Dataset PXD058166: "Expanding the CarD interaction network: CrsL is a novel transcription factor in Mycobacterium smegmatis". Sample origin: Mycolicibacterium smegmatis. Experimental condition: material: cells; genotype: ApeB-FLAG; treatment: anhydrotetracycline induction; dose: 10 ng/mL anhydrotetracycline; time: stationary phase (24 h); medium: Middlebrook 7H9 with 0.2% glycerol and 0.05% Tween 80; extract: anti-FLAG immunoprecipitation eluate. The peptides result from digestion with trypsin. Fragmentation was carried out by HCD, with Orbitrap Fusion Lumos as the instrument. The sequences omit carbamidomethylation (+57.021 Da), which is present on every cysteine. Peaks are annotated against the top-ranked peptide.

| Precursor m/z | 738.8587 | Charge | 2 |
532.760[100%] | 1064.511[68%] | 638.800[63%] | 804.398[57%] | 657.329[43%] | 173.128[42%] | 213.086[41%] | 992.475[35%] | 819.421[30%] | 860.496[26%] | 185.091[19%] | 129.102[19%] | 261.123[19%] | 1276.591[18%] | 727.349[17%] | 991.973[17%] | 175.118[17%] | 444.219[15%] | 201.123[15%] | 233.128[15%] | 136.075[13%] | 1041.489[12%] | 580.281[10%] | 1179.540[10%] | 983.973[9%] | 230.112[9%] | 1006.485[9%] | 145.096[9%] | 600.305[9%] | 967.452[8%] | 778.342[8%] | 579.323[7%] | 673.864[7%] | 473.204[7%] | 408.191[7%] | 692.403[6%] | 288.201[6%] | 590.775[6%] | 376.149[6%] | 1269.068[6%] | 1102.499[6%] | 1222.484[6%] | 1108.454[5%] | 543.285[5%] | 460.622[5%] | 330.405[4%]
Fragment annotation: y_10++ at 532.76; y_10 at 1064.51; y_12++ at 638.80; y_8 at 804.40; y_7 at 657.33; a_2 at 173.13; int(PD) at 213.09; int(PD-CO) at 185.09; int(PY) at 261.12; y_12 at 1276.59; y_1 at 175.12; y_4 at 444.22; b_2 at 201.12; int(PY-CO) at 233.13; imm. Y at 136.08; y_11 at 1179.54; y_6 at 600.31; y_9 at 967.45; int(PDPY) at 473.20; int(PYF) at 408.19; int(DPY) at 376.15; y_5 at 543.29
Proposed peptide: TVPDPYFGGVGPDR - 99%
Elemental formula: C67H97N17O21
Explained intensity: 69%
Protein match: Cholesterol oxidase (MSMEG_1604, A0QSU5)
Organism: Mycolicibacterium smegmatis
Measured neutral mass: 1475.703 Da